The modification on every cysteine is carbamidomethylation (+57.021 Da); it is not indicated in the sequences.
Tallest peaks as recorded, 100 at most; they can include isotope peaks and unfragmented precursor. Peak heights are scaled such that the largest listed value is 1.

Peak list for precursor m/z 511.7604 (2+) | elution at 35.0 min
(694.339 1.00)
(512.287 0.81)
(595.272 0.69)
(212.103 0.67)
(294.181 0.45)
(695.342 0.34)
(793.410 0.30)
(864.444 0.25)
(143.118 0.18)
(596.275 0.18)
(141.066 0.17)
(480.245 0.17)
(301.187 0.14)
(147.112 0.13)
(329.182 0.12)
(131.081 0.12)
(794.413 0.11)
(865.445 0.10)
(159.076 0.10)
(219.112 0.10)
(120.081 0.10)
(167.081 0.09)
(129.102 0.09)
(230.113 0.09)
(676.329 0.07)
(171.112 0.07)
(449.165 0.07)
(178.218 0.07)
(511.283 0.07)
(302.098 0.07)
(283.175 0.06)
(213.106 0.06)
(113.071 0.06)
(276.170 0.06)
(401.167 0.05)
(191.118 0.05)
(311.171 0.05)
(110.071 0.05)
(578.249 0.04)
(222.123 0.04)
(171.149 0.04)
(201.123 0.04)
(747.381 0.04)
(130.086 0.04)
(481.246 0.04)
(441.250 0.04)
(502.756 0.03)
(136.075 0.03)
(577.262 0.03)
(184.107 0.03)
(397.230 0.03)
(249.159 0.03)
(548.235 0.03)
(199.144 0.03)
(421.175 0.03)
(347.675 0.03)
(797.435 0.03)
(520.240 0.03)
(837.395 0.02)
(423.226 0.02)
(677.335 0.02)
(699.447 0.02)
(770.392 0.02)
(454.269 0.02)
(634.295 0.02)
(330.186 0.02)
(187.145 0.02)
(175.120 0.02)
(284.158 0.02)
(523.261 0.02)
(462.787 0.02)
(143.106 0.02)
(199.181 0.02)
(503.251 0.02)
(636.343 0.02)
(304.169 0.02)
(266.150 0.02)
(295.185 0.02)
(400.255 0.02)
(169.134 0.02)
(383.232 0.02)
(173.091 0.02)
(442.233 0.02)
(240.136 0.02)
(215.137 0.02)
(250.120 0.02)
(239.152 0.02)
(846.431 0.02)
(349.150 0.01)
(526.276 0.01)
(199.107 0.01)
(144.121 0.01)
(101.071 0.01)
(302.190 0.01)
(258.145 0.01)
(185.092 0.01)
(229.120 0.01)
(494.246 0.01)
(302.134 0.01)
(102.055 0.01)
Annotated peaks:
147.11: y1
294.18: y2
423.23: y3
480.25: y4
595.27: y5
694.34: y6
347.68: y6 2+
793.41: y7
864.44: y8
159.08: b2
230.11: b3
329.18: b4
129.10: y1-H2O
130.09: y1-NH3
276.17: y2-H2O
577.26: y5-H2O
578.25: y5-NH3
676.33: y6-H2O
846.43: y8-H2O
141.07: b2-H2O
212.10: b3-H2O
311.17: b4-H2O
131.08: a2
301.19: a4
502.76: prec-H2O 2+
503.25: prec-NH3 2+
143.12: internal AV-CO
171.11: internal AV
171.15: internal VV-CO
173.09: internal TA
199.14: internal VV
302.10: internal N[Deamidated]GE
401.17: internal VN[Deamidated]GE
449.17: internal N[Deamidated]GEF
102.06: E immonium
120.08: F immonium
144.12: internal AV-CO 13C
213.11: b3-H2O 13C
295.19: y2 13C
302.19: a4 13C
330.19: b4 13C
481.25: y4 13C
596.28: y5 13C
677.34: y6-H2O 13C
695.34: y6 13C
794.41: y7 13C
865.45: y8 13C
Top candidate: GTAVVN[Deamidated]GEFK
Confidence: secure, 99%
Modified residues: deamidation on N6
Precursor error: -1.7 ppm
Neutral mass: 1021.506 Da

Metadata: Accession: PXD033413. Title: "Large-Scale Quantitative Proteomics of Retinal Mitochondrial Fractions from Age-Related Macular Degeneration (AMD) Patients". Species sampled: Homo sapiens. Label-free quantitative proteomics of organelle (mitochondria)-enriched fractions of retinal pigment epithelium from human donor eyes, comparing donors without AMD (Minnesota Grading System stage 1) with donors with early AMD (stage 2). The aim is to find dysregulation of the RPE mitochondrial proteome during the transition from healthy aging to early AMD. Recorded for this sample: material: retinal pigment epithelium, organelle-enriched fraction; clinical group: no AMD (Minnesota Grading System stage 1). Cleavage enzyme: trypsin. Data acquired on Orbitrap Fusion Lumos.